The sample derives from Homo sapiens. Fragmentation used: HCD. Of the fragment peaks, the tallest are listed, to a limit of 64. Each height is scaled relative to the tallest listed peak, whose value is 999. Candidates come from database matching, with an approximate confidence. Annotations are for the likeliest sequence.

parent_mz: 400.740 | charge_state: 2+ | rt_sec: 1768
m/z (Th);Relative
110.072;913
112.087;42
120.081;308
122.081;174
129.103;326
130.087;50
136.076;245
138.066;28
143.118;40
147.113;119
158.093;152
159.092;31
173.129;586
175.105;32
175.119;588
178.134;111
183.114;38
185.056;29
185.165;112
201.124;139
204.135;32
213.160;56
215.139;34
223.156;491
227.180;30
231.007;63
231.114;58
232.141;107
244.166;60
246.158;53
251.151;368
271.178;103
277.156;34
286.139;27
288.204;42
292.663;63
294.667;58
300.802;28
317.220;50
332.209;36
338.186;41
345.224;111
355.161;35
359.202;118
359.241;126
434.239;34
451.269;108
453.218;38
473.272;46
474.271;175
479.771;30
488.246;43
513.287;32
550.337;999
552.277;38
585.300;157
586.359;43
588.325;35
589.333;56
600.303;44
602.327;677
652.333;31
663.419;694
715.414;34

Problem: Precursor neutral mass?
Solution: 799.465 Da, found by subtracting 1.00728 from the m/z and multiplying the difference by 2.

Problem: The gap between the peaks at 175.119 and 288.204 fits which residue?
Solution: It works out to 113.085, which fits leucine or isoleucine (L/I) (residue mass 113.084).

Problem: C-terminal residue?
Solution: R (arginine).

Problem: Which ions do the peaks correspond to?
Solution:
y1 +R 175.119
y2 +L 288.204
y3 +Y 451.269
y4 +V 550.337
y5 +L 663.419
y5^2 332.209
b2 +HL 251.151
b4 +VY 513.287
y1-NH3 158.093
y2-NH3 271.178
y3-NH3 434.239
a2 223.156
internal LV-CO 185.165
internal LV 213.160
internal YL 277.156
imm. H 110.072
imm. R-NH3 112.087
imm. Y 136.076

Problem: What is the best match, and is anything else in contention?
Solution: HLVYLR, probability 90%

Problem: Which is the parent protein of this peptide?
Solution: Probable G-protein coupled receptor 27 (GPR27, Q9NS67), residues 198 to 203 (other genes whose proteins hold it: 1).

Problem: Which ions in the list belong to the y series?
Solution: y1, y2, y3, y4 and y5.